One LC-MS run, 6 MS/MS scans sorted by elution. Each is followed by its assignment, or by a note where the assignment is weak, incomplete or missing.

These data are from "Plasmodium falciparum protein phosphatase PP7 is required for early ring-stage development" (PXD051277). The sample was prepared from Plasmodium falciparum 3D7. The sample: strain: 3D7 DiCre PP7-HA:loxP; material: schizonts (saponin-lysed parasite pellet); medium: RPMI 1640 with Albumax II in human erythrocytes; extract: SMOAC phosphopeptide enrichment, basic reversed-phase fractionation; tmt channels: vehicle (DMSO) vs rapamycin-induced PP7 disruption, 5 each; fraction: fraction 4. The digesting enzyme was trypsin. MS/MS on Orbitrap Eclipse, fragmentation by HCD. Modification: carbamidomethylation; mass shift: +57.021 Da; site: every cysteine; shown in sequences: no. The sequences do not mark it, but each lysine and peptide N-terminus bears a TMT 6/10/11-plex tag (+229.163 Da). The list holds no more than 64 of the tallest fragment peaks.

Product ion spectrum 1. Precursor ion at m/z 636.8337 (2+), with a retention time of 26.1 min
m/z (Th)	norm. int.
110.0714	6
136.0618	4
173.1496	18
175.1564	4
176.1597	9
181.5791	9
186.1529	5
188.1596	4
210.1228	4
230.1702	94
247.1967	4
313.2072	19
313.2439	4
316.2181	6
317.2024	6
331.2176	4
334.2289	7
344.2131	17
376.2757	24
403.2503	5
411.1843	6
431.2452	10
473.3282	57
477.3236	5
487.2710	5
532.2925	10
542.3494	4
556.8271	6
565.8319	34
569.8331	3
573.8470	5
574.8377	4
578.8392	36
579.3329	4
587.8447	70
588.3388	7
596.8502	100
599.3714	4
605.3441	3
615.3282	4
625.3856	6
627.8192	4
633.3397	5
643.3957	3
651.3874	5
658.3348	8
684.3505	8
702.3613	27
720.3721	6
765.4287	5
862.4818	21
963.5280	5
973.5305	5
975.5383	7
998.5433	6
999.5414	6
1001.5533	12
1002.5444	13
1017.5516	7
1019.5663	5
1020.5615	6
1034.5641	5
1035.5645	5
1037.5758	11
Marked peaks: whole tag (230.1702), prec-H3PO4++ (587.8447), y2 (473.3282), b5-H3PO4 (702.3613), y1 (376.2757), b1 (344.2131), b2 (431.2452), b3 (532.2925), a1 (316.2181), a2 (403.2503), b4 (633.3397), y3-H3PO4 (542.3494), b4-H2O (615.3282), a4 (605.3441), y4-H3PO4 (643.3957)
Possible identities:
* NSTTS[Phospho]PK [98%]
Organism: Plasmodium falciparum

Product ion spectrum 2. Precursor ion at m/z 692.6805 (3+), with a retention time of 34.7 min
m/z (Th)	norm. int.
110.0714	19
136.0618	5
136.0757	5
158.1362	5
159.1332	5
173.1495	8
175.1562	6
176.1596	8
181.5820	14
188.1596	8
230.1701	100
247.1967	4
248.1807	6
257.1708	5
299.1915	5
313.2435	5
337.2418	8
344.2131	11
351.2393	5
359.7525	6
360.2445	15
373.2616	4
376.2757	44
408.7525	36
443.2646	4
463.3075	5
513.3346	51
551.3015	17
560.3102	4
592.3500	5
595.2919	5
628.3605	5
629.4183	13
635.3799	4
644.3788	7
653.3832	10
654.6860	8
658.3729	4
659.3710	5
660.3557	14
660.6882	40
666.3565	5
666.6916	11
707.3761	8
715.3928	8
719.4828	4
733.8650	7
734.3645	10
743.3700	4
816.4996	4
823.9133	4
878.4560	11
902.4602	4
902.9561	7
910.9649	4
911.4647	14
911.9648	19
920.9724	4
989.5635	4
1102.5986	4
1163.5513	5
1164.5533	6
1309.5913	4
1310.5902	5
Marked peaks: whole tag (230.1701), y2 (513.3346), y1 (376.2757), imm. H (110.0714), b1 (344.2131), y5 (878.4560), y4 (715.3928), y8-H3PO4 M+1 (1164.5533), imm. Y (136.0757), y3 (628.3605), y2++ (257.1708), b2++ (351.2393), y8-H3PO4 (1163.5513), b4-NH3++ (443.2646)
Possible identities:
* NKNST[Phospho]DYSDHK [55%]
* NKNS[Phospho]TDYSDHK [40%]
Organism: Plasmodium falciparum

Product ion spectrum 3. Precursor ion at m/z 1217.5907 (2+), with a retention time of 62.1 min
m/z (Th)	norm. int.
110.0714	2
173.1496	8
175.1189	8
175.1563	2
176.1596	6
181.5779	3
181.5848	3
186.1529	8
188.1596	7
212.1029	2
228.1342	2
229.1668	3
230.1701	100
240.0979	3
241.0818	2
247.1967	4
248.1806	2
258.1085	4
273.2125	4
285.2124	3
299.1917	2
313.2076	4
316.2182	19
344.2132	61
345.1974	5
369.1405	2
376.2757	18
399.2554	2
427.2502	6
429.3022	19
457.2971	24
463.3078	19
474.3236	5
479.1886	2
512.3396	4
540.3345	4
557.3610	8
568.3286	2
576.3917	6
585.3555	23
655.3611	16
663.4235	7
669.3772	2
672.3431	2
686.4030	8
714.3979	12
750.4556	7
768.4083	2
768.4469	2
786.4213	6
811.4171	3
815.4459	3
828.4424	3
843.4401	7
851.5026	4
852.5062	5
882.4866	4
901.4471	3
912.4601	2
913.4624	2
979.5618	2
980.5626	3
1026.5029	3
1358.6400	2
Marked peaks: whole tag (230.1701), b1 (344.2132), b2 (457.2971), b3 (585.3555), a2 (429.3022), a1 (316.2182), y2 (463.3078), y1 (376.2757), b4 (714.3979), a3 (557.3610), a4 (686.4030), y5 (750.4556), b5 (843.4401), y4 (663.4235), y3 (576.3917), y6 M+1 (852.5062), y6 (851.5026), internal QE (258.1085), b7-H3PO4 (1026.5029), a5 (815.4459), internal QE-H2O (240.0979), y7 M+1 (980.5626), b6-H3PO4 M+1 (913.4624), b6-H3PO4 (912.4601), y7 (979.5618), b3-NH3 (568.3286)
Possible identities:
* NLQEES[Phospho]NTTEQTSSLSK [65%]
* NLQEESNT[Phospho]TEQTSSLSK [15%]
* NLQEESNTT[Phospho]EQTSSLSK [15%]
Organism: Plasmodium falciparum

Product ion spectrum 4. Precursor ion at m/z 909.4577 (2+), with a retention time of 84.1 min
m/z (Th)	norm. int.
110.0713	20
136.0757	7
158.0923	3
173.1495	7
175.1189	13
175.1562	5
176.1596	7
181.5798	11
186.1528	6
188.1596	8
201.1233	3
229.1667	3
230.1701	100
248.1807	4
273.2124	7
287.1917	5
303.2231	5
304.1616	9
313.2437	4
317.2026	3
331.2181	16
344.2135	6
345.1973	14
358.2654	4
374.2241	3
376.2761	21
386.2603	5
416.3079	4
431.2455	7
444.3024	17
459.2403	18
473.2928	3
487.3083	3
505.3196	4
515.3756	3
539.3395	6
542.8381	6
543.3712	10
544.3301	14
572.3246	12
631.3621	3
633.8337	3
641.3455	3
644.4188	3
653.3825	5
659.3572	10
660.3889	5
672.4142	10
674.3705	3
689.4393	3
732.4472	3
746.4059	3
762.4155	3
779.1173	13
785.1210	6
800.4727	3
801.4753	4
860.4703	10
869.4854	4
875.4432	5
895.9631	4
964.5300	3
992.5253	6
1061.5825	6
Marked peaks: whole tag (230.1701), y1 (376.2761), b2 (459.2403), b1 (345.1973), a3 (544.3301), b3 (572.3246), prec-H3PO4++ (860.4703), b4 (659.3572), a2 (431.2455), imm. Y (136.0757), y2 (539.3395), y7-H3PO4 (1061.5825), y3 (653.3825), y1-H2O (358.2654), b4-H2O (641.3455), a4 (631.3621), a1 (317.2026), y6-H3PO4 (964.5300)
Possible identities:
* DNISPS[Phospho]LENYK [98%]
Organism: Plasmodium falciparum

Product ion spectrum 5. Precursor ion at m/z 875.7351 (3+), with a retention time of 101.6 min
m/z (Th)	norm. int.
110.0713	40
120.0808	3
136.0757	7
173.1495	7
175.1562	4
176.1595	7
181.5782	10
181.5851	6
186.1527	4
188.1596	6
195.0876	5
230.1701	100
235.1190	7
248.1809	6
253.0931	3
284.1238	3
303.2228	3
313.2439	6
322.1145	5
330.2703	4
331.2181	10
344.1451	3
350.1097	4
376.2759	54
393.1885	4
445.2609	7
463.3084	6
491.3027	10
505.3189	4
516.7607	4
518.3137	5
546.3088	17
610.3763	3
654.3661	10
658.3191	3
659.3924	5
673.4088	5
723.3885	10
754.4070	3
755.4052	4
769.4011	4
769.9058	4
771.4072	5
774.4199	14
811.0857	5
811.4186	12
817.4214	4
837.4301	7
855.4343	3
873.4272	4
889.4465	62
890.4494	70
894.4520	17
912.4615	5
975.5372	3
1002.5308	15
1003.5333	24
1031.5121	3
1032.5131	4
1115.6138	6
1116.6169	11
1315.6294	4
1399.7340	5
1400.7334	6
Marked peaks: whole tag (230.1701), b6 M+1 (890.4494), b6 (889.4465), y1 (376.2759), imm. H (110.0713), y6-H3PO4 (894.4520), b3 (546.3088), b7 (1002.5308), b5 (774.4199), y4-H3PO4 (723.3885), y3 (654.3661), y2 (491.3027), b1 (331.2181), imm. Y (136.0757), y5-H3PO4 (837.4301), b2 (445.2609), b8 (1115.6138), b4 (659.3924), internal HG (195.0876), a3 (518.3137), y7-H3PO4 M+1 (1032.5131), internal LDD (344.1451), internal DH (253.0931), a1 (303.2228), y7-H3PO4 (1031.5121)
Possible identities:
* TNTLDDIIVS[Phospho]DHGNS[Phospho]YDK [99%]
Organism: Plasmodium falciparum

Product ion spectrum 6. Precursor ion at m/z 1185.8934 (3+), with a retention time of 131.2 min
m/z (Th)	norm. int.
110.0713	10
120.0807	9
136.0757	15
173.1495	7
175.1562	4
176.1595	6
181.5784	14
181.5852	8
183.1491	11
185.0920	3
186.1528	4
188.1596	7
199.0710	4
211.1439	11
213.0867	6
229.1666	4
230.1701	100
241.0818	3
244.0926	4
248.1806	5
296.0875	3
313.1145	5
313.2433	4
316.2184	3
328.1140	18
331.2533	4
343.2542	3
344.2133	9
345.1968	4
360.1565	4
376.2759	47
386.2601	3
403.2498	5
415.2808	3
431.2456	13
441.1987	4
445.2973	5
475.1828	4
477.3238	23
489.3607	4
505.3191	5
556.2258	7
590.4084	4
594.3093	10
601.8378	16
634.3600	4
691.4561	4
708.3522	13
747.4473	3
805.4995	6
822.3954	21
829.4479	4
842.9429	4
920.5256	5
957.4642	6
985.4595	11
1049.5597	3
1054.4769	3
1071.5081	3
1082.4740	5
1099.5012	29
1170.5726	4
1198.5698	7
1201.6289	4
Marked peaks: whole tag (230.1701), y1 (376.2759), b7 (1099.5012), y2 (477.3238), b5 (822.3954), internal PDD (328.1140), imm. Y (136.0757), b4 (708.3522), b2 (431.2456), internal PI-CO (183.1491), b6 (985.4595), internal PI (211.1439), b3 (594.3093), b1 (344.2133), imm. F (120.0807), internal PDDLD (556.2258), b8 (1198.5698), y5 (805.4995), a6 (957.4642), internal PD (213.0867), y5++ (403.2498), b7-NH3 (1082.4740), y6 (920.5256), y3 (590.4084), internal PDDL (441.1987), internal DQ (244.0926), y4 (691.4561), a8 (1170.5726), internal FPD (360.1565), internal FPDD (475.1828), a7 (1071.5081), internal PD-CO (185.0920), y7 (1049.5597), a1 (316.2184)
Possible identities:
* NSYNNYNVPIFPDDLDQTS[Phospho]EDNTITK [55%]
* NSYNNYNVPIFPDDLDQT[Phospho]SEDNTITK [45%]
Organism: Plasmodium falciparum